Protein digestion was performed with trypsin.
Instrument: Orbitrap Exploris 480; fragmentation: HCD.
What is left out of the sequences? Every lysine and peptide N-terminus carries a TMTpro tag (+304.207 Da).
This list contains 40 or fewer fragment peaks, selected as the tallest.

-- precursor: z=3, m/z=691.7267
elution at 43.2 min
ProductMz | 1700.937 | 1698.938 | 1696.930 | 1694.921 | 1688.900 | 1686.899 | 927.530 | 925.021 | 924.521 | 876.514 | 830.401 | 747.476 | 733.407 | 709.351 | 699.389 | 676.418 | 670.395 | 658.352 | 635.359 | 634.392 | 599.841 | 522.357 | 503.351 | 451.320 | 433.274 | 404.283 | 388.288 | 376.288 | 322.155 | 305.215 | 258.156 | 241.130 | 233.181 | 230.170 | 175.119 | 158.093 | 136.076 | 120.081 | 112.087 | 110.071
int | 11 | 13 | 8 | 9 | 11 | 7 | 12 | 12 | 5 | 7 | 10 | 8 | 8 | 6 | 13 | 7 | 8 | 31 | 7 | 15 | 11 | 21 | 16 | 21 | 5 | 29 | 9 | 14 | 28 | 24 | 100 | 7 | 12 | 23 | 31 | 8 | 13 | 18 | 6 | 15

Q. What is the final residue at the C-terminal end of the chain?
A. Arginine (R).

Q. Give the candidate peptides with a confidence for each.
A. VVMLKGDTALDM[+15.9949]R (prob. 99%)

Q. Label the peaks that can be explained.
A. 258.156 is y2-CH4SO, 658.352 is y6-CH4SO, 175.119 is y1, 404.283 is b1, 322.155 is y2, 305.215 is intact tag, 503.351 is b2, 634.392 is b3, 376.288 is a1, 830.401 is y8-CH4SO, 158.093 is y1-NH3, 747.476 is b4, 670.395 is prec-CH4SO 3+, 676.418 is b7 2+, 876.514 is b11 2+, 112.087 is Imm-R-NH3

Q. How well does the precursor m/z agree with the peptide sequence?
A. The m/z calculates to 691.7279, so the error is -1.8 ppm.

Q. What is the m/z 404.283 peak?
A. The annotation at m/z 404.283 is b1, which stands for the first residue (V), charge 1+.

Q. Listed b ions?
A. b1, b2, b3, b4, b7 and b11.